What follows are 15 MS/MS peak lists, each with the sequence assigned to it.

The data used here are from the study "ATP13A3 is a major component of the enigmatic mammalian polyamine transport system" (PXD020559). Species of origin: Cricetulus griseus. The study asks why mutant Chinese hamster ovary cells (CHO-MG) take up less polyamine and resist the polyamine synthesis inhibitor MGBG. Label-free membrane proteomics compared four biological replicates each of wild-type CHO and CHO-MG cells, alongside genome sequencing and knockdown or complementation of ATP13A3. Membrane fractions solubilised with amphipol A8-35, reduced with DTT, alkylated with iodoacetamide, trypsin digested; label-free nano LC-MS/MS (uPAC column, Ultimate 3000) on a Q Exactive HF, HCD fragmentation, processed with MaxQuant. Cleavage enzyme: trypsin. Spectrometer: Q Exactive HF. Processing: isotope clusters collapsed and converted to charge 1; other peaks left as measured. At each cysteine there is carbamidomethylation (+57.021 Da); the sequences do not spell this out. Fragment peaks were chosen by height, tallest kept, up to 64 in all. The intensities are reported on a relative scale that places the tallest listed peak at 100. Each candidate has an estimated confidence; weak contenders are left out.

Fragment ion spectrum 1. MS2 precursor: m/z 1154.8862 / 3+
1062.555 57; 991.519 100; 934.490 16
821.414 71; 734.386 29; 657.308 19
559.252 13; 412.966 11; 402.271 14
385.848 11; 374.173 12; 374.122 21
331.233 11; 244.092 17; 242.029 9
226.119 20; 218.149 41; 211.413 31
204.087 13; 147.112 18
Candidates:
- AVDEELFNEYQFSVDQLMELAGLSCATAIAK [probable]
PTMs: only the fixed ones; Formula: C152H236N36O52S2; Share of listed intensity explained: 76%; Protein: NAD(P)H-hydrate epimerase (Naxe, A0A8C2MZF4); Observed mass: 3461.637 Da
Assigned peaks: 147.11 = y1+ | 218.15 = y2+ | 244.09 = internal NE | 331.23 = y3+ | 374.17 = internal LME | 402.27 = y4+ | 657.31 = b6+ | 734.39 = y7+ | 821.41 = y8+ | 934.49 = y9+ | 991.52 = y10+ | 1062.56 = y11+

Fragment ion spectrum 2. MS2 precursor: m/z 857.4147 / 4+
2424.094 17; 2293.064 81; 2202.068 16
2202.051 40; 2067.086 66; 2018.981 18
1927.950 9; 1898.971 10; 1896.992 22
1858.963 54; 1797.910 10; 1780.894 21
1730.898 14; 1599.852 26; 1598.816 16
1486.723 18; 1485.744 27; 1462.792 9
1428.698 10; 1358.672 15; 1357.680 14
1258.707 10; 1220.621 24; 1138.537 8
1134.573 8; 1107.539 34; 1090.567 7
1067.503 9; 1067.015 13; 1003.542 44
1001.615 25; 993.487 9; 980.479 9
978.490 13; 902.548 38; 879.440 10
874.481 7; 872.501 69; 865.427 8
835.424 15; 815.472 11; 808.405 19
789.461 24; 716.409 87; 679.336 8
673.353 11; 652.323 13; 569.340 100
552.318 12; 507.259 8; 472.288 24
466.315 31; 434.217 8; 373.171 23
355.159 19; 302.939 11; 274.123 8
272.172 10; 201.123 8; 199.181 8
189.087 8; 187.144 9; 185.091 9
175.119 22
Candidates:
- RVPLPPELVEQFGHMQCNCMMGVFPPISR [confident]
PTMs: only the fixed ones; Formula: C150H236N42O40S5; Share of listed intensity explained: 55%; Protein: Nuclear pore complex protein Nup155 (Nup155, A0A8C2N6I4); Observed mass: 3425.630 Da
Assigned peaks: 175.12 = y1+ | 201.12 = internal IS | 466.32 = b4+ | 472.29 = y4+ | 552.32 = y5-NH3+ | 569.34 = y5+ | 716.41 = y6+ | 789.46 = b7+ | 815.47 = y7+ | 872.50 = y8+ | 902.55 = b8+ | 1001.62 = b9+ | 1003.54 = y9+ | 1067.02 = b18++ | 1134.57 = y10+ | 1138.54 = b19-NH3++ | 1258.71 = b11+ | 1462.79 = b13+ | 1599.85 = b14+ | 1730.90 = b15+ | 1858.96 = b16+ | 2018.98 = b17+ | 2293.06 = b19+ | 2424.09 = b20+

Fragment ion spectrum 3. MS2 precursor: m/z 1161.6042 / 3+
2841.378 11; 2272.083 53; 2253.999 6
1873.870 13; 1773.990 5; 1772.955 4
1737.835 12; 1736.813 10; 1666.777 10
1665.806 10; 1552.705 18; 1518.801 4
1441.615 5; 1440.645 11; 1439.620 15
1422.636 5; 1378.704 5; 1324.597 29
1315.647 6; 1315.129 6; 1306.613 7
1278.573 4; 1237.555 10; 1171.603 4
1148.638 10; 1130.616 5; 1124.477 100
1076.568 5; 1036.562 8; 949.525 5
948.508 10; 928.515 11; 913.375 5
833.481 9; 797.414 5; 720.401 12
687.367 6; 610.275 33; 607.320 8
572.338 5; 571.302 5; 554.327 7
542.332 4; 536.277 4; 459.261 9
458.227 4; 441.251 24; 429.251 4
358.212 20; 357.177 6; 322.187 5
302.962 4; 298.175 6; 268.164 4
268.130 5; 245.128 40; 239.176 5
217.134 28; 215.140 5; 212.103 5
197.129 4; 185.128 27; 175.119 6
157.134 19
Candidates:
- ALVPFITIDQIPSTLHALLDSLPNSTDQCFR [probable]
PTMs: only the fixed ones; Formula: C156H248N40O48S; Share of listed intensity explained: 66%; Observed mass: 3481.791 Da
Assigned peaks: 157.13 = a2+ | 175.12 = y1+ | 185.13 = b2+ | 197.13 = internal VP | 212.10 = internal PN | 215.14 = internal IT | 217.13 = internal PF-CO | 245.13 = internal PF | 298.18 = internal IPS | 322.19 = y2+ | 357.18 = internal IDQ | 358.21 = internal PFI | 458.23 = internal TIDQ | 459.26 = internal PFIT | 607.32 = internal PSTLHA | 610.28 = y4+ | 687.37 = internal PFITID | 913.38 = y7+ | 1124.48 = y9+ | 1237.56 = y10+ | 1324.60 = y11+ | 1439.62 = y12+ | 1552.71 = y13+ | 1665.81 = y14+ | 1736.81 = y15+ | 1873.87 = y16+ | 2272.08 = y20+

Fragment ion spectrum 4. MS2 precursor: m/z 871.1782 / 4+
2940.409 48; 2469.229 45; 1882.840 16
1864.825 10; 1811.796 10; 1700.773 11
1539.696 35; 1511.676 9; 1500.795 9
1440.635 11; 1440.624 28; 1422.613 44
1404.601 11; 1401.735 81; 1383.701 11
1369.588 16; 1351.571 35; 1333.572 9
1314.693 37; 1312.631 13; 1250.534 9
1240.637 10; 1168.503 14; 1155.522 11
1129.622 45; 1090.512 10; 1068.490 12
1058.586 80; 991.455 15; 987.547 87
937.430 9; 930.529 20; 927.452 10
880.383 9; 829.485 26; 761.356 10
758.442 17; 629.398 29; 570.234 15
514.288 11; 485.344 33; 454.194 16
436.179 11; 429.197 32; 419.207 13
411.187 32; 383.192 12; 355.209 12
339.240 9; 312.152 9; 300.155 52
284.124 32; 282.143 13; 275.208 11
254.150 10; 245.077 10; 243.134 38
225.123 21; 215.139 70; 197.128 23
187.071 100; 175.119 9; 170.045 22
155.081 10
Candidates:
- EIGELPGESTPTEHSSSATAVSGQAAGTAEGSPIKK [probable]
PTMs: none; Formula: C145H237N41O58; Share of listed intensity explained: 65%; Observed mass: 3480.684 Da
Assigned peaks: 155.08 = internal PG | 187.07 = internal GE | 215.14 = a2+ | 225.12 = b2-H2O+ | 243.13 = b2+ | 275.21 = y2+ | 282.14 = b3-H2O+ | 284.12 = internal PGE | 300.16 = b3+ | 339.24 = internal PIK | 411.19 = b4-H2O+ | 429.20 = b4+ | 485.34 = y4+ | 629.40 = y6+ | 758.44 = y7+ | 829.49 = y8+ | 930.53 = y9+ | 987.55 = y10+ | 991.46 = b20++ | 1058.59 = y11+ | 1129.62 = y12+ | 1314.69 = y14+ | 1401.74 = y15+ | 1500.80 = y16+ | 2469.23 = y26+ | 2940.41 = y31+

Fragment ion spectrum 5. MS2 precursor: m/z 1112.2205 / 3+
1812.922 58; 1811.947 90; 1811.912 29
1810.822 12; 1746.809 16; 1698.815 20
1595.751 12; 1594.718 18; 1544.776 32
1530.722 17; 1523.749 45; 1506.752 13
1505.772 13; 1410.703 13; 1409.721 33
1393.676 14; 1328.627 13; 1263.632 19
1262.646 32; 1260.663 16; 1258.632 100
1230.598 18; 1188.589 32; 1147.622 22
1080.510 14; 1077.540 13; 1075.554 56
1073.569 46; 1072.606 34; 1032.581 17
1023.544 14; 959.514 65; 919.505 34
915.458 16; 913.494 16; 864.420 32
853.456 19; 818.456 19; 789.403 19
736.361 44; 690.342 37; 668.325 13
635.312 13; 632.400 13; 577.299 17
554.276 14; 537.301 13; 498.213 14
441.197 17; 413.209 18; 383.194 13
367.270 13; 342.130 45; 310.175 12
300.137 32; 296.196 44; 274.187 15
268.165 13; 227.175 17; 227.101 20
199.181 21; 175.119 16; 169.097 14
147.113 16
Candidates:
- KKEPVGDDEFIPEDVLNFDDLTADTLSALK [probable]
PTMs: none; Formula: C148H232N34O53; Share of listed intensity explained: 36%; Protein: Serine--tRNA ligase, cytoplasmic (SARS1, P26636); Observed mass: 3333.640 Da
Assigned peaks: 147.11 = y1+ | 342.13 = internal PED | 383.19 = internal EPVG | 441.20 = internal PEDV | 632.40 = y6+ | 668.33 = internal PEDVLN | 818.46 = y8+ | 919.51 = y9+ | 1032.58 = y10+ | 1147.62 = y11+ | 1258.63 = b11+ | 1262.65 = y12+ | 1393.68 = b25-H2O++ | 1409.72 = y13+ | 1505.77 = y14-H2O+ | 1506.75 = y14-NH3+ | 1523.75 = y14+ | 1530.72 = y28-H2O++ | 1698.82 = b15+ | 1811.91 = b16+ | 1812.92 = b16+ isotope

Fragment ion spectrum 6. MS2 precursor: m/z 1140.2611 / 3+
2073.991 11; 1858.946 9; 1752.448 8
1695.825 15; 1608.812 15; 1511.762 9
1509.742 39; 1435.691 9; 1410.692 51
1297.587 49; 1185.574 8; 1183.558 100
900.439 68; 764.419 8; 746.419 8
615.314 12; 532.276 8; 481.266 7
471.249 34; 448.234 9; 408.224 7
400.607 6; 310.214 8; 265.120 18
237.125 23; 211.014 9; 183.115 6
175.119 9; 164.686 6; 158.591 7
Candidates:
- TYITTALGGLIGAIGSAYSVVLNPADSHVEAMAR [probable]
PTMs: none; Formula: C151H244N40O48S; Share of listed intensity explained: 75%; Observed mass: 3417.761 Da
Assigned peaks: 175.12 = y1+ | 237.13 = a2+ | 265.12 = b2+ | 448.23 = y4+ | 746.42 = b7-H2O+ | 764.42 = b7+ | 900.44 = y8+ | 1183.56 = y11+ | 1297.59 = y12+ | 1410.69 = y13+ | 1509.74 = y14+ | 1608.81 = y15+ | 1695.83 = y16+ | 1858.95 = y17+ | 2073.99 = y20+

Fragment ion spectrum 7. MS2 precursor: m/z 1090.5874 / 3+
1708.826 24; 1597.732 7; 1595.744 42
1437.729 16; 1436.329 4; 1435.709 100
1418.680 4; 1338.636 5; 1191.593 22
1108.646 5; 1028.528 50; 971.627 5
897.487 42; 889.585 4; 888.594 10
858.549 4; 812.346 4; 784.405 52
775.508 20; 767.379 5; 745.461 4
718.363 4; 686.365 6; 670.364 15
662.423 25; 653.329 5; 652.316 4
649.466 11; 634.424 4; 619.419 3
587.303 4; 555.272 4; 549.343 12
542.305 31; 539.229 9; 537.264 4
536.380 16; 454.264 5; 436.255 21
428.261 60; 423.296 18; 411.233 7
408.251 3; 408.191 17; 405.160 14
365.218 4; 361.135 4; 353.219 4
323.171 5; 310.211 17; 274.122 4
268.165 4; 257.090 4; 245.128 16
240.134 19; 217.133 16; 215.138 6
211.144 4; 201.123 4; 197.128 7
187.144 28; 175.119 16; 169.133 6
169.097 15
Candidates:
- TLPAAPVLLLLSTDGVLCPFYMINQNPGVR [probable]
PTMs: only the fixed ones; Formula: C149H241N37O41S2; Share of listed intensity explained: 83%; Observed mass: 3268.740 Da
Assigned peaks: 169.10 = internal PA | 175.12 = y1+ | 187.14 = a2+ | 197.13 = b2-H2O+ | 201.12 = internal LS | 211.14 = internal LP | 215.14 = b2+ | 217.13 = internal PF-CO | 240.13 = internal PAA | 245.13 = internal PF | 268.17 = internal APV | 274.12 = internal LC | 310.21 = internal PVL | 353.22 = internal LPAA | 361.14 = internal STDG | 365.22 = b4-H2O+ | 405.16 = internal CPF | 408.19 = internal PFY | 411.23 = y4-NH3+ | 423.30 = internal PVLL | 428.26 = y4+ | 436.26 = b5-H2O+ | 454.26 = b5+ | 536.38 = internal PVLLL | 539.23 = internal PFYM | 542.31 = y5+ | 649.47 = internal PVLLLL | 652.32 = internal PFYMI | 653.33 = y6-NH3+ | 670.36 = y6+ | 718.36 = y12++ | 745.46 = b8-H2O+ | 767.38 = y7-NH3+ | 784.41 = y7+ | 858.55 = b9-H2O+ | 897.49 = y8+ | 971.63 = b10-H2O+ | 1028.53 = y9+ | 1191.59 = y10+ | 1418.68 = y12-NH3+ | 1435.71 = y12+ | 1595.74 = y13+ | 1708.83 = y14+

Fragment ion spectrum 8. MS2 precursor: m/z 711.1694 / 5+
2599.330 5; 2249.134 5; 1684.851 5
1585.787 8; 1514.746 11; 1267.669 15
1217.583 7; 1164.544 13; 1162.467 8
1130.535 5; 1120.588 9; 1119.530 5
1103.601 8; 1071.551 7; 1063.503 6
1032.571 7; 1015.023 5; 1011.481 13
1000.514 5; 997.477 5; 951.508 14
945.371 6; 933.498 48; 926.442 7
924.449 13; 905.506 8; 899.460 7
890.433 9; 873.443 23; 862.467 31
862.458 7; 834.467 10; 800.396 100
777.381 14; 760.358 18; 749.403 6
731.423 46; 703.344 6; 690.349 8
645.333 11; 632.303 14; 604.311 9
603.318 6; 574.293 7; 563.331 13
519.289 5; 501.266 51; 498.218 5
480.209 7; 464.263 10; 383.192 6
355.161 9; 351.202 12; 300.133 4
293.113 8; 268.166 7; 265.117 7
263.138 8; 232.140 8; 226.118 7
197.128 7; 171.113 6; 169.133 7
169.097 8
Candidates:
- EPVRVPAMAVAPTSVHSSMVHTPVATVPAMPQEK [probable]
PTMs: none; Formula: C155H255N43O46S3; Share of listed intensity explained: 53%; Observed mass: 3550.811 Da
Assigned peaks: 169.10 = internal PA | 169.13 = internal PV-CO | 171.11 = internal AV | 197.13 = internal PV | 226.12 = internal PQ | 268.17 = internal VPA | 355.16 = internal PQE | 464.26 = b4-H2O+ | 501.27 = y4+ | 563.33 = b5-H2O+ | 632.30 = y5+ | 703.34 = y6+ | 731.42 = b7-H2O+ | 800.40 = y7+ | 862.46 = b8-H2O+ | 899.46 = y8+ | 933.50 = b9-H2O+ | 951.51 = b9+ | 1000.51 = y9+ | 1015.02 = b20-H2O++ | 1032.57 = b10-H2O+ | 1071.55 = y10+ | 1103.60 = b11-H2O+ | 1267.67 = y12+

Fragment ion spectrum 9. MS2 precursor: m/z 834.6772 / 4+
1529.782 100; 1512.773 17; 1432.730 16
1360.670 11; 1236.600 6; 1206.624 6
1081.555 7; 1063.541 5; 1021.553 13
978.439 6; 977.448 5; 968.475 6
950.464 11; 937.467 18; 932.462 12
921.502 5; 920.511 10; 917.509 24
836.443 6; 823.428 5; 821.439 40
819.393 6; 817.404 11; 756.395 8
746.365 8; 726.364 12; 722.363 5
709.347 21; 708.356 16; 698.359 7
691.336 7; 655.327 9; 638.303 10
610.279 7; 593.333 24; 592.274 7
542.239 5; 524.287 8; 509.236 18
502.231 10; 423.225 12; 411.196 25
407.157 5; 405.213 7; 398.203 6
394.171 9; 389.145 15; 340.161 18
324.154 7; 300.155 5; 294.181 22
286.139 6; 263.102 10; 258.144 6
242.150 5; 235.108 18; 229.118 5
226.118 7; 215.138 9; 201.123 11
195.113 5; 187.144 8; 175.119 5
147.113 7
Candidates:
- DFGSIFSTLLPGANAMLAPPEGQTVLDGLEFK [probable]
PTMs: none; Formula: C152H235N35O47S; Share of listed intensity explained: 68%; Observed mass: 3334.680 Da
Assigned peaks: 147.11 = y1+ | 187.14 = internal TL-CO | 195.11 = internal PP | 201.12 = internal SI | 215.14 = internal TL | 226.12 = internal PGA | 229.12 = internal LD | 235.11 = a2+ | 258.14 = internal GSI | 263.10 = b2+ | 286.14 = internal LDG | 294.18 = y2+ | 300.16 = internal GLE | 324.15 = internal PPE | 340.16 = internal PGAN | 389.15 = b4-H2O+ | 405.21 = y3-H2O+ | 407.16 = b4+ | 411.20 = internal PGANA | 423.23 = y3+ | 502.23 = b5-H2O+ | 509.24 = internal PPEGQ | 542.24 = internal PGANAM | 593.33 = y5+ | 610.28 = internal PPEGQT | 691.34 = y6-NH3+ | 708.36 = y6+ | 756.40 = y14-H2O++ | 821.44 = y7+ | 920.51 = y8+ | 950.46 = b9-H2O+ | 968.48 = b9+ | 1021.55 = y9+ | 1063.54 = b10-H2O+ | 1081.56 = b10+ | 1206.62 = y11+ | 1432.73 = y13+ | 1529.78 = y14+

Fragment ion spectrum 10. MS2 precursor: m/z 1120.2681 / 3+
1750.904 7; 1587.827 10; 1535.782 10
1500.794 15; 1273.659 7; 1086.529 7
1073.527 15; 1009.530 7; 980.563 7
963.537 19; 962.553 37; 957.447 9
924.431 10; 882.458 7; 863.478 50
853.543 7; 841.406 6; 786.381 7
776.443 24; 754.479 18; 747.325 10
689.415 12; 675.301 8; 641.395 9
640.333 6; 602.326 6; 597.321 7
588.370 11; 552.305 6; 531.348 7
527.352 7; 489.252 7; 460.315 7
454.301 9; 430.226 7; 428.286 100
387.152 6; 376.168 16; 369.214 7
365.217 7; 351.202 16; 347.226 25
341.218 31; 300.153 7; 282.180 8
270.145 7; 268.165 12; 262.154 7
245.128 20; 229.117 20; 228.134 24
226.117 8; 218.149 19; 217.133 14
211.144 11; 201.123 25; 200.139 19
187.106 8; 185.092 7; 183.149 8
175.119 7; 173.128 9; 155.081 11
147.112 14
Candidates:
- DLAPFMILNSLGLTVSVSPSDSFNVLNVPLAK [probable]
PTMs: none; Formula: C153H248N36O46S; Share of listed intensity explained: 39%; Observed mass: 3357.782 Da
Assigned peaks: 147.11 = y1+ | 200.14 = y2-H2O+ | 201.12 = a2+ | 218.15 = y2+ | 229.12 = b2+ | 282.18 = internal LAP | 300.15 = b3+ | 341.22 = internal ILN | 376.17 = internal PFM | 387.15 = internal SPSD | 428.29 = y4+ | 489.25 = internal PFMI | 527.35 = y5+ | 641.40 = y6+ | 754.48 = y7+ | 853.54 = y8+ | 1500.79 = y14+ | 1587.83 = y15+

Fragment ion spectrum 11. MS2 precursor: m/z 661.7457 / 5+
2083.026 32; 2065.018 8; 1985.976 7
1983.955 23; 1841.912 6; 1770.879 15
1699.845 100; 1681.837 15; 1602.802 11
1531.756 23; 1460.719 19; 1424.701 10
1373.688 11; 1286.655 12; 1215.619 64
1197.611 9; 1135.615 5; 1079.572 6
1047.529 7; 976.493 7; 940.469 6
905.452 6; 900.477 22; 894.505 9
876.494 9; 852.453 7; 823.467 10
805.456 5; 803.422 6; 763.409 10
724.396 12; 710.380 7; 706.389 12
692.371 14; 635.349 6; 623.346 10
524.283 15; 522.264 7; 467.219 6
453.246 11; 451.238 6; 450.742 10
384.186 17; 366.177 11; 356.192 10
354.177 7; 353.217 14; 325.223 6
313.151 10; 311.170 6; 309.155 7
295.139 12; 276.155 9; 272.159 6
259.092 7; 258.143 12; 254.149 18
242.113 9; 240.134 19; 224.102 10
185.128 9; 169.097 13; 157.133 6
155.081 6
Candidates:
- LASVPAGGAVAVSAAPGSAAPAASSAPAAAEEKKDEK [confident]
PTMs: none; Formula: C141H234N40O51; Share of listed intensity explained: 74%; Protein: Large ribosomal subunit protein P2 (Rplp2, G3I3H2); Observed mass: 3303.692 Da
Assigned peaks: 155.08 = internal PG | 157.13 = a2+ | 169.10 = internal PA | 185.13 = b2+ | 224.10 = internal PGS-H2O | 240.13 = internal AAP | 242.11 = internal PGS | 254.15 = b3-H2O+ | 258.14 = y2-H2O+ | 259.09 = internal EE | 272.16 = b3+ | 276.16 = y2+ | 311.17 = internal AAPA | 313.15 = internal APGS | 353.22 = b4-H2O+ | 354.18 = internal PAGGA | 384.19 = internal PGSAA | 453.25 = internal PAGGAV | 635.35 = b8-H2O+ | 706.39 = b9-H2O+ | 724.40 = b9+ | 805.46 = b10-H2O+ | 823.47 = b10+ | 876.49 = b11-H2O+ | 894.51 = b11+ | 905.45 = y7+ | 976.49 = y8+ | 1047.53 = y9+ | 1197.61 = y11-H2O+ | 1215.62 = y11+ | 1286.66 = y12+ | 1373.69 = y13+ | 1460.72 = y14+ | 1531.76 = y15+ | 1602.80 = y16+ | 1681.84 = y17-H2O+ | 1699.85 = y17+ | 1770.88 = y18+ | 1841.91 = y19+ | 1985.98 = y21+ | 2065.02 = y22-H2O+ | 2083.03 = y22+

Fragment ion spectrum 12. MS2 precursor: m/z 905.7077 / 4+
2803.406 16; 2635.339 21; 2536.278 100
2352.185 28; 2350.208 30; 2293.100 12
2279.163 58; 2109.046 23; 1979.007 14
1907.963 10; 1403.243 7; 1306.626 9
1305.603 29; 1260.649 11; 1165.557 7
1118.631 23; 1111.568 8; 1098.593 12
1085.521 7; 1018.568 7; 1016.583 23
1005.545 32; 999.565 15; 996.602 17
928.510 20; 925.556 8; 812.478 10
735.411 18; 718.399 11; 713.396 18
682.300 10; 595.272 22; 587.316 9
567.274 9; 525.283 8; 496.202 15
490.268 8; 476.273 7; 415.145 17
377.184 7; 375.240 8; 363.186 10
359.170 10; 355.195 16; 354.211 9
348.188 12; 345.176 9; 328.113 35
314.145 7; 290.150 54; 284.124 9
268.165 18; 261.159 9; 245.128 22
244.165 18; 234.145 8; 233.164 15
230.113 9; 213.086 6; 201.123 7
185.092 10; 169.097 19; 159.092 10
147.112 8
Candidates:
- AAFLSPDDPAVWAGLMAACHADDKLALVNNIQPK [probable]
PTMs: only the fixed ones; Formula: C161H251N43O48S2; Share of listed intensity explained: 61%; Observed mass: 3618.802 Da
Assigned peaks: 147.11 = y1+ | 159.09 = immonium W | 169.10 = internal PA | 185.09 = internal SP | 201.12 = internal LS | 213.09 = internal PD | 233.16 = internal FL-CO | 244.17 = y2+ | 261.16 = internal FL | 268.17 = internal PAV | 284.12 = internal DPA | 290.15 = b3+ | 328.11 = internal PDD | 348.19 = internal FLS | 354.21 = y3-H2O+ | 355.20 = y3-NH3+ | 415.15 = internal SPDD | 490.27 = b5+ | 496.20 = internal PDDPA | 525.28 = internal PAVWA | 587.32 = b6+ | 595.27 = internal PDDPAV | 713.40 = y6+ | 812.48 = y7+ | 925.56 = y8+ | 996.60 = y9+ | 1111.57 = y20++ | 2109.05 = y19+ | 2279.16 = y21+ | 2350.21 = y22+ | 2536.28 = y23+ | 2635.34 = y24+ | 2803.41 = y26+

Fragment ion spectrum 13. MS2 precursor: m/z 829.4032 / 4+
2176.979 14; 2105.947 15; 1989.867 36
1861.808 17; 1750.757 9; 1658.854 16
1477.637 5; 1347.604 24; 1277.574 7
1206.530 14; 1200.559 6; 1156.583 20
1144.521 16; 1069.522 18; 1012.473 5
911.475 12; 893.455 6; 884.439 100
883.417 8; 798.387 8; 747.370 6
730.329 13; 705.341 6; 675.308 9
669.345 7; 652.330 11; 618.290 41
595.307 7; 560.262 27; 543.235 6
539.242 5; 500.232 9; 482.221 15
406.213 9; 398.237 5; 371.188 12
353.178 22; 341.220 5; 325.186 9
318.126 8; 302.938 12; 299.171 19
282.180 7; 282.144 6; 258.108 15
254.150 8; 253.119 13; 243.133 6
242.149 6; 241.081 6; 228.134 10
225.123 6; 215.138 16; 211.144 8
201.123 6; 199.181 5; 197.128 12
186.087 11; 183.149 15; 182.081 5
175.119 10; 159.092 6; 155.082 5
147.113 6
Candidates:
- EIQELGQLVQAVQQCIEAAGHEHQPDMQK [confident]
PTMs: only the fixed ones; Formula: C139H224N42O48S2; Share of listed intensity explained: 50%; Protein: Vacuolar protein sorting-associated protein 16 homolog (Vps16, G3H445); Observed mass: 3313.584 Da
Assigned peaks: 147.11 = y1+ | 186.09 = internal GQ | 215.14 = a2+ | 225.12 = b2-H2O+ | 228.13 = internal VQ | 242.15 = internal IQ | 243.13 = b2+ | 258.11 = internal QE | 299.17 = internal LGQ | 341.22 = internal QLV | 353.18 = b3-H2O+ | 371.19 = b3+ | 398.24 = internal GQLV | 406.21 = y3+ | 482.22 = b4-H2O+ | 500.23 = b4+ | 595.31 = b5-H2O+ | 618.29 = y5+ | 652.33 = b6-H2O+ | 730.33 = y13-H2O++ | 798.39 = b7+ | 883.42 = y7+ | 911.48 = b8+ | 1144.52 = y20-NH3++ | 1206.53 = y10+ | 1277.57 = y11+ | 1477.64 = y13+ | 1750.76 = y15+ | 1861.81 = y16-NH3+ | 1989.87 = y17-NH3+ | 2105.95 = y18+ | 2176.98 = y19+

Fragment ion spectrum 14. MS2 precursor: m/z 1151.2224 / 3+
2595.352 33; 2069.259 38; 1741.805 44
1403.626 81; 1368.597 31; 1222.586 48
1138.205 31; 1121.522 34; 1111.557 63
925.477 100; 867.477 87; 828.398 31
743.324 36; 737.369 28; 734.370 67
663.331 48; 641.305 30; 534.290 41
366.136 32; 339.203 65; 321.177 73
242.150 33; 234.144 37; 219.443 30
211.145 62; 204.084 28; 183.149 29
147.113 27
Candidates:
- MGPNLQLIEGDAEQLAGMITFTCNLAENVSSK [probable]
PTMs: only the fixed ones; Formula: C146H239N39O51S3; Share of listed intensity explained: 43%; Protein: Conserved oligomeric Golgi complex subunit 4 (Cog4, G3HAF3); Observed mass: 3450.645 Da
Assigned peaks: 147.11 = y1+ | 234.14 = y2+ | 242.15 = internal LQ | 321.18 = y3+ | 534.29 = y5+ | 641.31 = b6+ | 663.33 = y6+ | 734.37 = y7+ | 737.37 = b7-NH3+ | 867.48 = b8+ | 1121.52 = y10+ | 1222.59 = y11+

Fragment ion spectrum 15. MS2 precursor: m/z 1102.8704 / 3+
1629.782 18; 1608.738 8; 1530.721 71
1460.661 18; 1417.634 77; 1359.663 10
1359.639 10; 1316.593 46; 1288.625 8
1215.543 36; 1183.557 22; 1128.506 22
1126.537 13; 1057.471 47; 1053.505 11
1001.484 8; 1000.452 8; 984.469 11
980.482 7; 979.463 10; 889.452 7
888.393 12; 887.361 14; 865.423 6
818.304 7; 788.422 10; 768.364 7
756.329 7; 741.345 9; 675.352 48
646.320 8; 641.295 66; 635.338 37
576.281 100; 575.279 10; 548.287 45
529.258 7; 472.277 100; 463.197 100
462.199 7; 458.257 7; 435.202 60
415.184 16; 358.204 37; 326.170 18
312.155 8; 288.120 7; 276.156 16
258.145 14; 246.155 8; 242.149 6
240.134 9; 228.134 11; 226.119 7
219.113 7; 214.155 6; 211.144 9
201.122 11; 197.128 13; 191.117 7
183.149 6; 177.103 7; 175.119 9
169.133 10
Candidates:
- AFAGDIANQLATDAVQIFGGYGFNTEYPVEK [probable]
PTMs: none; Formula: C151H220N36O48; Share of listed intensity explained: 27%; Observed mass: 3305.589 Da
Assigned peaks: 191.12 = a2+ | 219.11 = b2+ | 258.15 = y2-H2O+ | 276.16 = y2+ | 288.12 = internal ATD | 326.17 = internal PVE | 358.20 = y3-NH3+ | 462.20 = b5+ | 472.28 = y4+ | 575.28 = b6+ | 635.34 = y5+ | 646.32 = b7+ | 865.42 = y7+ | 979.46 = y8+ | 984.47 = b10-NH3+ | 1001.48 = y18-NH3++ | 1126.54 = y9+ | 1183.56 = y10+ | 1288.63 = b13+ | 1359.66 = b14+ | 1460.66 = y13+